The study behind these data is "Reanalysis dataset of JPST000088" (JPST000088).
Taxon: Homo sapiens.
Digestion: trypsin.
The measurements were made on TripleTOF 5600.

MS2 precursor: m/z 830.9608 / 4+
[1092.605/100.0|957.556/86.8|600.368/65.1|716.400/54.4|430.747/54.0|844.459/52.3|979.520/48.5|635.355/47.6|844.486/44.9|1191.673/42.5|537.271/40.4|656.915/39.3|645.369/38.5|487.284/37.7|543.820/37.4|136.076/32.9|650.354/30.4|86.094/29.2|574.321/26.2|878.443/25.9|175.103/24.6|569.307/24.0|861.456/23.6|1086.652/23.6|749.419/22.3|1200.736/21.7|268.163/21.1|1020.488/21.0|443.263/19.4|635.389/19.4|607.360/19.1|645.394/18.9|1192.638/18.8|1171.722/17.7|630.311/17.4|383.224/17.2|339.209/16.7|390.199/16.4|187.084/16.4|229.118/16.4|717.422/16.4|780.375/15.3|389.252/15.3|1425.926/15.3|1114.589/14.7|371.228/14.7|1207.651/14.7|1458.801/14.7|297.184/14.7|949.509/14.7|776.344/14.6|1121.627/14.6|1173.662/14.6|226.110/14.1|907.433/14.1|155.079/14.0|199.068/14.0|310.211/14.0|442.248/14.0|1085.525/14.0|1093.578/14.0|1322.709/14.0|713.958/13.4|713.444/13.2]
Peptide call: IREHVPQLLLLLTAGQSEDSYLQAANALTR (0.90)
Modifications: none; Formula: C146H242N42O46; Share of listed intensity explained: 47%; Bond coverage: 14 of 29; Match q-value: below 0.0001; Protein: Collagen alpha-3(VI) chain (COL6A3, P12111); Protein positions: 739-768
Peaks accounted for:
86.094 imm. L/I
136.076 imm. Y
389.252 y3+
430.747 b7++
443.263 y4-NH3+
487.284 b8++
543.820 b9++
574.321 y5+
600.368 b10++
635.355 b5+
645.369 y6+
656.915 b11++
713.444 b12++
716.400 y7+
844.459 y8+
957.556 y9+
1086.652 b9+
1092.605 b20-NH3++
1207.651 y11+